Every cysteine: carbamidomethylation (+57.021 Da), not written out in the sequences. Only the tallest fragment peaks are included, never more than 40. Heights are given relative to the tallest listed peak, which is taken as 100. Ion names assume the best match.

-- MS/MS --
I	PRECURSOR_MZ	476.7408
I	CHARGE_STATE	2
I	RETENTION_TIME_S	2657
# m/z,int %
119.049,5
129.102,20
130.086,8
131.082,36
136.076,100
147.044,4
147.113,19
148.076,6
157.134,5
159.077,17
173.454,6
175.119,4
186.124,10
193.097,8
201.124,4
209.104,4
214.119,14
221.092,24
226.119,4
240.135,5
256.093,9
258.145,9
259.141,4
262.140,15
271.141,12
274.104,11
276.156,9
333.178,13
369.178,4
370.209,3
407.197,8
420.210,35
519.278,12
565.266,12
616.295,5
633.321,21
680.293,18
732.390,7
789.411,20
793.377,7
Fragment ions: 147.113 = y(1) +K | 262.140 = y(2) +D | 333.178 = y(3) +A | 420.210 = y(4) +S | 519.278 = y(5) +V | 633.321 = y(6) +N | 732.390 = y(7) +V | 789.411 = y(8) +G | 221.092 = b(2) +YG | 129.102 = y(1)-H2O | 130.086 = y(1)-NH3 | 616.295 = y(6)-NH3 | 193.097 = a(2) | 186.124 = internal VN-CO | 214.119 = internal VN | 240.135 = internal VSA-H2O | 256.093 = internal SAD-H2O | 258.145 = internal VSA | 271.141 = internal GVN | 274.104 = internal SAD | 370.209 = internal GVNV | 136.076 = imm. Y
Sequence: YGVNVSADK
Confidence: near certain, 99%
Other candidates: n/a
Formula: C41H65N11O15
Calculated monoisotopic mass: 951.4662 Da
Error: +0.9 ppm
Precursor neutral mass: 951.467 Da
Order not shown by the fragments: none
Probable second peptide in the scan: SAIDSAMEK, charge 2, m/z 476.23; its peaks: 159.077 = b(2) | 276.156 = y(2) | 407.197 = y(3) | 565.266 = y(5) | 680.293 = y(6) | 793.377 = y(7)

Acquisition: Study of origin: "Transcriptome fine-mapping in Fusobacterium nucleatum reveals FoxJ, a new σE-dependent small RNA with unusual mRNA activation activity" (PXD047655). Sample organism: Fusobacterium nucleatum subsp. nucleatum ATCC 23726. Experimental condition: strain: ATCC 23726; material: cells; genome: NZ_CP028109.1. Digested with trypsin. MS/MS on Orbitrap Fusion, fragmentation by HCD.